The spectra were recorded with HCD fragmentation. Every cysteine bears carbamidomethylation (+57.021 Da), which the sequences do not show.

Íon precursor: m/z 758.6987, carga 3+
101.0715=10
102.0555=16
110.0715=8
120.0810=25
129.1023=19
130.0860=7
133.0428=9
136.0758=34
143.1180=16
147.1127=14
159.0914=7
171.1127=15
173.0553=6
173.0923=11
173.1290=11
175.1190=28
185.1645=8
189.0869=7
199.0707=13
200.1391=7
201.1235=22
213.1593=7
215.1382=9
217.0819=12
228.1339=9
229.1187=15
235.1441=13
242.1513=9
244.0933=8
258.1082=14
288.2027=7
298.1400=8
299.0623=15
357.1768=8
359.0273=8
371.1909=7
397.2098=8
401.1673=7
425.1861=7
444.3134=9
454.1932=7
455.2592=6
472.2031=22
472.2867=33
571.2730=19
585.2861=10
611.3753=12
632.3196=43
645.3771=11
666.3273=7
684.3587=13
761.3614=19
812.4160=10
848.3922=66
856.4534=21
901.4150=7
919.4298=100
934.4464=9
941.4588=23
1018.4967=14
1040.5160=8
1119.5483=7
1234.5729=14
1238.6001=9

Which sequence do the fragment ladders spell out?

For precursor m/z 758.6987 and charge 3+: neutral mass 2273.074 Da.

y series, reading in from the C-terminus, initial value water plus a proton (19.018):
y1 175.1190: +156.1012 = R
y2 288.2027: +113.0837 = L/I
y4 472.2867: +184.0840 = a gap, perhaps P + S
y5 632.3196: +160.0329 = C(+57.02)
y6 761.3614: +129.0418 = E
y7 848.3922: +87.0308 = S
y8 919.4298: +71.0376 = A
y9 1018.4967: +99.0669 = V
y10 1119.5483: +101.0516 = T
y11 1234.5729: +115.0246 = D
Last y -> MH+ (whole peptide): 1039.51 = a gap, not read here

b series | from N-terminus | start H+ (1.007):
b2 171.1127: +170.1054 = a gap, perhaps A + V, or G + L/I
b3 228.1339: +57.0212 = G
b5 472.2031: +244.0692 = a gap, perhaps D + E, or M(+15.99) + P
b6 571.2730: +99.0699 = V
b7 684.3587: +113.0857 = L/I
b8 812.4160: +128.0573 = Q
b9 941.4588: +129.0428 = E
b10 1040.5160: +99.0572 = V

Combined: <170.1054>G<244.0692>VLQEVDTVASEC<184.0840>LR. These steps give only the mass of each gap. L is written for L/I.

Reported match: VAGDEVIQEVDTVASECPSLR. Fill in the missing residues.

The gap of 170.1054 is VA, calculated 170.106.
The gap of 244.0692 is DE, calculated 244.070.
The gap of 184.0840 is PS, calculated 184.085.
The peptide's calculated mass is 2273.085 Da.

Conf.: 99%
Matched peaks:
101.0715,immonium Q
102.0555,immonium E
133.0428,immonium C(cam)
143.1180,a(2)
171.1127,b(2)
173.0553,GD internal
173.1290,TV-CO internal
175.1190,y(1)
185.1645,VI-CO internal
189.0869,DT-CO internal
199.0707,DT-H2O internal
200.1391,a(3)
201.1235,TV internal
213.1593,VI internal
217.0819,DT internal
228.1339,b(3)
229.1187,EV internal
242.1513,IQ internal
244.0933,AGD internal
258.1082,QE internal
288.2027,y(2)
357.1768,QEV internal
371.1909,IQE internal
401.1673,GDEV internal
454.1932,b(5)-H2O
455.2592,y(4)-NH3
472.2031,b(5)
472.2867,y(4)
571.2730,b(6)
632.3196,y(5)
684.3587,b(7)
761.3614,y(6)
812.4160,b(8)
848.3922,y(7)
901.4150,y(8)-H2O
919.4298,y(8)
941.4588,b(9)
1018.4967,y(9)
1040.5160,b(10)
1119.5483,y(10)
1234.5729,y(11)
1238.6001,b(12)-H2O